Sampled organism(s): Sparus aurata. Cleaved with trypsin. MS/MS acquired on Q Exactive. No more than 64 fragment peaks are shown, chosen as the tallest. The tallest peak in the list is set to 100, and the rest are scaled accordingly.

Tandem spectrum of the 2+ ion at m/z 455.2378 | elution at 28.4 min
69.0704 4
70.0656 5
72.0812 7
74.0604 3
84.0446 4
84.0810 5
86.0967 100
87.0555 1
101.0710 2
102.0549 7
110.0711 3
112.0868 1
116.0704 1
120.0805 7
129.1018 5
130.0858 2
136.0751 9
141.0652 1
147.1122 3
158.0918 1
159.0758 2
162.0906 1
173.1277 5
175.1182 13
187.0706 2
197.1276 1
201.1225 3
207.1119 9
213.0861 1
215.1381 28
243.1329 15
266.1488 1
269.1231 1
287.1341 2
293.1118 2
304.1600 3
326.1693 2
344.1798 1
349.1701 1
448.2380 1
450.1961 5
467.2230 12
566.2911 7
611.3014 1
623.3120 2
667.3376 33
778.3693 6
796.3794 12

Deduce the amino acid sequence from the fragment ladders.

The precursor ion (m/z 455.2378, charge 2+) has a neutral mass of 908.461 Da.

y series, C-terminal residue first, counted from water plus a proton (19.018):
y1 175.1182: +156.1004 = R
y2 304.1600: +129.0418 = E
y3 467.2230: +163.0630 = Y
y4 566.2911: +99.0681 = V
y5 667.3376: +101.0465 = T
y6 796.3794: +129.0418 = E
Subtracting the last y ion from MH+: 113.09 = L/I

b series | from N-terminus | start H+ (1.007):
b2 243.1329: +242.1256 = a mass that would fit E + L/I, or K + N
b3 344.1798: +101.0469 = T

Result: IETVYER, 908.460 Da (calculated). The steps do not tell L from I, so the letters chosen there are not shown by the ladders.

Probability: 0.99
Peak labels: 72.0812 -> imm. V, 74.0604 -> imm. T, 84.0446 -> imm. E-H2O, 86.0967 -> imm. L/I, 102.0549 -> imm. E, 112.0868 -> imm. R-NH3, 136.0751 -> imm. Y, 158.0918 -> y1-NH3, 173.1277 -> TV-CO internal, 175.1182 -> y1, 201.1225 -> TV internal, 215.1381 -> a2, 243.1329 -> b2, 287.1341 -> y2-NH3, 293.1118 -> YE internal, 304.1600 -> y2, 326.1693 -> b3-H2O, 344.1798 -> b3, 450.1961 -> y3-NH3, 467.2230 -> y3, 566.2911 -> y4, 667.3376 -> y5, 778.3693 -> y6-H2O, 796.3794 -> y6